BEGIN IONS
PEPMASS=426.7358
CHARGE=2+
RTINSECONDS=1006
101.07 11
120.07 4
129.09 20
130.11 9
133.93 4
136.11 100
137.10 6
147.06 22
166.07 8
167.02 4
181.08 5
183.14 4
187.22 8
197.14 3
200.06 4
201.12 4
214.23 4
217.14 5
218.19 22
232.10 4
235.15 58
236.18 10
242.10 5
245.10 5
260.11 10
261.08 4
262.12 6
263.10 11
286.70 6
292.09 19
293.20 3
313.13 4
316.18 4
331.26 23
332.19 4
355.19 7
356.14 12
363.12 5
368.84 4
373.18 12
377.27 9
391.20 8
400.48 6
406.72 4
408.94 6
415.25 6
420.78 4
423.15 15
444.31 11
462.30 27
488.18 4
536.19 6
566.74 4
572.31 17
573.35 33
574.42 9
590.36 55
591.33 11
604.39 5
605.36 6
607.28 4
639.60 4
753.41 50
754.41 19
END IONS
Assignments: 136.11 -> imm(Y), 235.15 -> a2, 590.36 -> y5, 753.41 -> y6, 573.35 -> y5-NH3, 462.30 -> y4, 331.26 -> y3, 218.19 -> y2, 147.06 -> y1, 129.09 -> y1-H2O, 754.41 -> y6+i, 572.31 -> y5-H2O, 373.18 -> b3-H2O, 444.31 -> y4-H2O, 591.33 -> y5+i, 263.10 -> b2, 574.42 -> y5-NH3+i, 377.27 -> y6(2+), 391.20 -> b3, 245.10 -> b2-H2O
Proposed sequence: VYQMLAK
How sure: confident
Alternative assignments: none found
Formula: C39H65N9O10S; Precursor error: -0.5 ppm; Explained intensity: 67%; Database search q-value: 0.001

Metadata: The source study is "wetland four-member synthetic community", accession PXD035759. Cell pellets lysed in SDS/DTT buffer at 60 °C, TCA/acetone precipitation, filter-aided sample preparation with Trypsin/LysC digestion; 2D-LC-MS/MS, label-free, on an Orbitrap instrument. Recorded for this sample: organism: Ruminiclostridium cellulolyticum + Desulfovibrio vulgaris + Methanospirillum hungatei + Methanosaeta concilii; strain: H10 + Hildenborough + JF-1 + GP6; material: cells (quad-culture cell pellet); medium: modified VM medium with 10 g/L cellulose. The digest was prepared with trypsin. Mass spectrometer LTQ Orbitrap Elite, fragmentation HCD. Fragment masses are of low resolution, good to about 0.5 m/z.